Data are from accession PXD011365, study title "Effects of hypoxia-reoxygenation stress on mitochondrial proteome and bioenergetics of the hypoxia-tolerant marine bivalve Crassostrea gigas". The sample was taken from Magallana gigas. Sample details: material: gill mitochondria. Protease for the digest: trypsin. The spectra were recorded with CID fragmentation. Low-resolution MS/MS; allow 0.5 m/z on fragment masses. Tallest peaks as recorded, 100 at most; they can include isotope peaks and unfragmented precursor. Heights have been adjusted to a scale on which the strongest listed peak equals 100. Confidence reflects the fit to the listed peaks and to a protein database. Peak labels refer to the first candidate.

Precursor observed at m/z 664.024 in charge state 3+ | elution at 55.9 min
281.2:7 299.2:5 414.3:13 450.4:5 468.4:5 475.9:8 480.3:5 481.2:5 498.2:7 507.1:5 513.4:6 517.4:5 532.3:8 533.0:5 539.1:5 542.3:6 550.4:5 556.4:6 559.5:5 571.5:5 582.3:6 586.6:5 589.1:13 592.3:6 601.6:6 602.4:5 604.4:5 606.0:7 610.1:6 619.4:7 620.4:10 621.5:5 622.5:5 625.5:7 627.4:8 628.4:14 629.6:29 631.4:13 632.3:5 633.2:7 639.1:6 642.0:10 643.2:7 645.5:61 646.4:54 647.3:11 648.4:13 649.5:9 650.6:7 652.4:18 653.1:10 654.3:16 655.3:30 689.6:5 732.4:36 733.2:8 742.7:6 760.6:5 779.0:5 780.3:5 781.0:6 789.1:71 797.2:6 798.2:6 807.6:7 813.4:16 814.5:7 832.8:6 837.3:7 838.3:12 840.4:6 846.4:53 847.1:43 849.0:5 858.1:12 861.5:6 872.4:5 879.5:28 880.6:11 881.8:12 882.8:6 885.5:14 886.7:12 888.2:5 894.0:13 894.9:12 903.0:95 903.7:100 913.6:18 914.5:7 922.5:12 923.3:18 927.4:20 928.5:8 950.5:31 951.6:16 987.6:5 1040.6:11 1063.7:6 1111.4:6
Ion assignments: 281.2 b3-H2O, 299.2 b3, 414.3 b4, 517.4 y4, 532.3 y9^2+, 589.1 y10^2+, 627.4 y5-H2O, 628.4 y5-NH3, 645.5 y5, 732.4 y6, 733.2 y6 M+1, 760.6 y13^2+, 789.1 y14^2+, 846.4 y15^2+, 858.1 b16^2+, 861.5 y7-H2O, 879.5 y7, 880.6 y7 M+1, 894.0 y16-H2O^2+, 903.0 y16^2+, 913.6 b17-H2O^2+, 922.5 b17^2+, 927.4 b9, 928.5 b9 M+1, 950.5 y8, 951.6 y8 M+1, 1040.6 b10, 1063.7 y9
Candidates:
#1 GKLDGNNDLIAFSQKLEK, 0.99
Mods: none; Elemental formula: C87H144N24O29; Intensity explained: 44%; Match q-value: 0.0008; Measured neutral mass: 1989.050 Da; Order not fixed by the main ion series: G1-K2, N6-D8, K15-L16